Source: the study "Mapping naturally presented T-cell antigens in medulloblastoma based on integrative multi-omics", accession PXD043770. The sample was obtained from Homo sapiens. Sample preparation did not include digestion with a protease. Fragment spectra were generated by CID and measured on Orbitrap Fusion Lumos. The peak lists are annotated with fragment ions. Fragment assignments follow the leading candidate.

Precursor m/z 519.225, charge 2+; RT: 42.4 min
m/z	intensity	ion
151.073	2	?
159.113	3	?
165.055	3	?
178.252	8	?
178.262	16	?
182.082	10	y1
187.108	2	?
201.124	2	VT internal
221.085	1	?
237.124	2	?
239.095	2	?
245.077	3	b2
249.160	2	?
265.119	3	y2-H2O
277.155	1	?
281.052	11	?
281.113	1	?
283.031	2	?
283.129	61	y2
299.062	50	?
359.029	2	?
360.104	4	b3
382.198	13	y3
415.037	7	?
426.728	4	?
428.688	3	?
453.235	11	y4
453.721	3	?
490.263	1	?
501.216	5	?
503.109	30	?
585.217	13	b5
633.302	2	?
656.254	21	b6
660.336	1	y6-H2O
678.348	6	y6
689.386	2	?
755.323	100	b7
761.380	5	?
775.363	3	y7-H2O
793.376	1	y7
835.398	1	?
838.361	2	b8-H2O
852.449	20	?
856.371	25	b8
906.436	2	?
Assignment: DEDPQAVTY
Estimated confidence: near certain, 99%
Modifications: none
Molecular formula: C44H64N10O19
Monoisotopic mass: 1036.4349 Da
Backbone bonds with an ion: 6 of 8
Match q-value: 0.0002
Neutral mass: 1036.435 Da